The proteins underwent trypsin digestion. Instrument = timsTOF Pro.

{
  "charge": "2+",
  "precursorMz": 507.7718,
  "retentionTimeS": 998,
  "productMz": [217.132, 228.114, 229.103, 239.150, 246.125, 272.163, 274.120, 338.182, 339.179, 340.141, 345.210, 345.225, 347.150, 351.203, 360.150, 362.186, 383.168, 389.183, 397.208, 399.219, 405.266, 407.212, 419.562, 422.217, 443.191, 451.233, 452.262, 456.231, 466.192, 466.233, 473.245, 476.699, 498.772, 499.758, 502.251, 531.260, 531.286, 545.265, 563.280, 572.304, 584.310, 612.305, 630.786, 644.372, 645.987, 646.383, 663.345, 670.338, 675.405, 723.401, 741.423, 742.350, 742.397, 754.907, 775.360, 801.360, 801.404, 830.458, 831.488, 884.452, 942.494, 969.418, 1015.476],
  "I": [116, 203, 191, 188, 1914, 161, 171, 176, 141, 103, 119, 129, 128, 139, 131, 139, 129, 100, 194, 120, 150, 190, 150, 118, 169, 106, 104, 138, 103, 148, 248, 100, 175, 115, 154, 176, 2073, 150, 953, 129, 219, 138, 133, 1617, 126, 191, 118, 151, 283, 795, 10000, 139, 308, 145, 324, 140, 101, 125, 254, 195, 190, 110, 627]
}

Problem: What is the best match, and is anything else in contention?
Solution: C(cam)IPLGELGR
How sure: very high, 99%

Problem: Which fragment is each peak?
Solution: 246.125 is a_2, 274.120 is b_2, 345.225 is y_3, 397.208 is PLGE internal, 498.772 is precursor-H2O++, 531.286 is y_5, 644.372 is y_6, 723.401 is y_7-H2O, 741.423 is y_7
Further peaks fit a co-eluting peptide: SLHLPDFGK (2+), giving 338.182 is b_3, 351.203 is y_3, 563.280 is y_5, 663.345 is b_6